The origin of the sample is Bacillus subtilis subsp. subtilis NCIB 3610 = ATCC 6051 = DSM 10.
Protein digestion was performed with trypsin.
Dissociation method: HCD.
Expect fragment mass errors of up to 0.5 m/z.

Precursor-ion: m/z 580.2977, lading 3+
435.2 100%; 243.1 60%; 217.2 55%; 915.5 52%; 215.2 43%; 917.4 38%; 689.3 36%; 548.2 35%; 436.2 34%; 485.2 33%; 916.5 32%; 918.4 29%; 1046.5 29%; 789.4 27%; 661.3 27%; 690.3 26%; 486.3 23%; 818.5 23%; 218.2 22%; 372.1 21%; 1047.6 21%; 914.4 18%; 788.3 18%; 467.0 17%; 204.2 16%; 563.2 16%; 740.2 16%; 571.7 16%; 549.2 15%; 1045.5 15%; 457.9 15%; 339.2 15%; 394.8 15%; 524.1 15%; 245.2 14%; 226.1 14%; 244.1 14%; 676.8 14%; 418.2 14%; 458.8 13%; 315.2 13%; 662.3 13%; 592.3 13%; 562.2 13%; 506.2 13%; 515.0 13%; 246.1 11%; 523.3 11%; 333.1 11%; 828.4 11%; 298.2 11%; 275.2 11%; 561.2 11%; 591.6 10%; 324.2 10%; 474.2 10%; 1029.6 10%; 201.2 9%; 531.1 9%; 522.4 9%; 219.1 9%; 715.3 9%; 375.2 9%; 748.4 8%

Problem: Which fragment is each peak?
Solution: [(435.2, "y3 +PYR"), (548.2, "y4 +I"), (661.3, "y5 +L"), (789.4, "y6 +Q"), (917.4, "y7 +Q"), (1045.5, "y8 +Q"), (523.3, "y8++"), (592.3, "y9++ +H"), (243.1, "b2 +NQ"), (215.2, "a2"), (436.2, "y3 isotope"), (549.2, "y4 isotope"), (662.3, "y5 isotope")]

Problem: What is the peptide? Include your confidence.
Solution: {"NQQWHQQQLIPYR": "99%"}